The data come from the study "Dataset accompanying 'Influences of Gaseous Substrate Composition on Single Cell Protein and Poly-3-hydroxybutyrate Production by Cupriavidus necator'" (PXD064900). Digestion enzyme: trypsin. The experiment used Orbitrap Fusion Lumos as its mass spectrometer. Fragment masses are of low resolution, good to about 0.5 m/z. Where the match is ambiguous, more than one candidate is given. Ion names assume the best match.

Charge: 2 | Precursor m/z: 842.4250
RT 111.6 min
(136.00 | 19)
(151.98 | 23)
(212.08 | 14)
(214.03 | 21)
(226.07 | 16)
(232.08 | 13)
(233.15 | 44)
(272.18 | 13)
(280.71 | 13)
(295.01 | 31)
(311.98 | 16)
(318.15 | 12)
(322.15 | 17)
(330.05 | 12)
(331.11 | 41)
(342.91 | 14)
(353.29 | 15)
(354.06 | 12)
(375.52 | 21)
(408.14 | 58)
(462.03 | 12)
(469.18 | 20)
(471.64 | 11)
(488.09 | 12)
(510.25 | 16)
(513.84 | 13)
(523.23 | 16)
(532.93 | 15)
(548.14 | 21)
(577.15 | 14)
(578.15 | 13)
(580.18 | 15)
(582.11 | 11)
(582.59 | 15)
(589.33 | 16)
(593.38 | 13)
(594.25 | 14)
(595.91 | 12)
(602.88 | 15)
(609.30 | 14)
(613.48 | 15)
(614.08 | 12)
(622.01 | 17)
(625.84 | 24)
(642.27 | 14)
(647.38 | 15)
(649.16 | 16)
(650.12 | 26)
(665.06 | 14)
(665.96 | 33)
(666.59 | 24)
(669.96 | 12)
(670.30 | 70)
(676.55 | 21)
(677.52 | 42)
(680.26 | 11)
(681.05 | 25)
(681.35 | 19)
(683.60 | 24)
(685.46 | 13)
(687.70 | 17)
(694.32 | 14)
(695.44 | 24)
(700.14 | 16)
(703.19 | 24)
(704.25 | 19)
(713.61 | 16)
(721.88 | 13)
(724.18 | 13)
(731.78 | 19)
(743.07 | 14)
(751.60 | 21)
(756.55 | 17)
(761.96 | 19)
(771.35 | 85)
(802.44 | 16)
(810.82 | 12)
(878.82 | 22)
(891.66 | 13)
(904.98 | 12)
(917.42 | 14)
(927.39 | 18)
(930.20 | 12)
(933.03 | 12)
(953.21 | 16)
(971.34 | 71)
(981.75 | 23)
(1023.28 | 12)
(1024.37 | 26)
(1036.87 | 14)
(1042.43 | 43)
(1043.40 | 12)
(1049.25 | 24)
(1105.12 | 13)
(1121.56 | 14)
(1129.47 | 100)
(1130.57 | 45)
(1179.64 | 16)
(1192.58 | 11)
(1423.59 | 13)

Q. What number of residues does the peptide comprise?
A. The peptide has 15 residues.

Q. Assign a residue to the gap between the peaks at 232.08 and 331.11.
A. With a residue mass of 99.07, valine (V) matches the gap of 99.03.

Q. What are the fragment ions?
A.
m/z 232.08: y2 +GR
m/z 331.11: y3 +V
m/z 670.30: y6 +PEI
m/z 771.35: y7 +T
m/z 971.34: y9 +EA
m/z 1042.43: y10 +A
m/z 1129.47: y11 +S
m/z 1423.59: y13 +FM[+15.9949]
m/z 408.14: b3 +FIF
m/z 642.27: b5 +M[+15.9949]S
m/z 214.03: y2-H2O
m/z 233.15: a2
m/z 1043.40: y10 13C
m/z 1130.57: y11 13C

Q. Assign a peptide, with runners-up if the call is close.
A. FIFM[+15.9949]SAEATPEIVGR
Confidence: firm, 99%

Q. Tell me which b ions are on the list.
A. b3 and b5.